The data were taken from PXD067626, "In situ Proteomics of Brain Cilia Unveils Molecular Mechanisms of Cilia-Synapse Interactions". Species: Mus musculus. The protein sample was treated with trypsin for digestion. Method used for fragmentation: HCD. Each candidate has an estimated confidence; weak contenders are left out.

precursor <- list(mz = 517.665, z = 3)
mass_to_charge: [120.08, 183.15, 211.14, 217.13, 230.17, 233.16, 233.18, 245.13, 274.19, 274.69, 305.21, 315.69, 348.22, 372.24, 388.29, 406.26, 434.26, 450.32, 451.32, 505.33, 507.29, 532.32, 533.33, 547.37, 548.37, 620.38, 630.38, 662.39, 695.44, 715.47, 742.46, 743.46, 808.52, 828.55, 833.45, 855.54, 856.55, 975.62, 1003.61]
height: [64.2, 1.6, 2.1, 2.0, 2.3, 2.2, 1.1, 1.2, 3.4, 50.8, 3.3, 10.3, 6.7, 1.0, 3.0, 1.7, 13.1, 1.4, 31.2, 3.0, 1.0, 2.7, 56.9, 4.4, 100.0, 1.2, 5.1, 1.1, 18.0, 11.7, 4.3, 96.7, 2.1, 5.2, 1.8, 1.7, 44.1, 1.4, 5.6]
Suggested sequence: [TMTpro]-EVPLIFPK[TMTpro] (near certain, 99%)
Mods: a TMTpro tag on the N-terminus and a TMTpro tag on K8
Chemical formula: C63[13C]14H125N11[15N]4O17
Calculated monoisotopic mass: 1549.9729 Da
Intensity explained: 92%
Backbone bonds with an ion: 7 of 7
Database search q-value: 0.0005
Order not shown by the fragments: none
Fragment annotation: 120.08 -> imm F | 183.15 -> internal PL-CO | 211.14 -> internal PL | 217.13 -> internal FP-CO | 245.13 -> internal FP | 274.69 -> y2^2 | 305.21 -> whole tag | 348.22 -> y3^2 | 406.26 -> a1 | 434.26 -> b1 | 451.32 -> y1 | 505.33 -> a2 | 533.33 -> b2 | 548.37 -> y2 | 630.38 -> b3 | 695.44 -> y3 | 715.47 -> a4 | 743.46 -> b4 | 808.52 -> y4 | 828.55 -> a5 | 856.55 -> b5 | 975.62 -> a6 | 1003.61 -> b6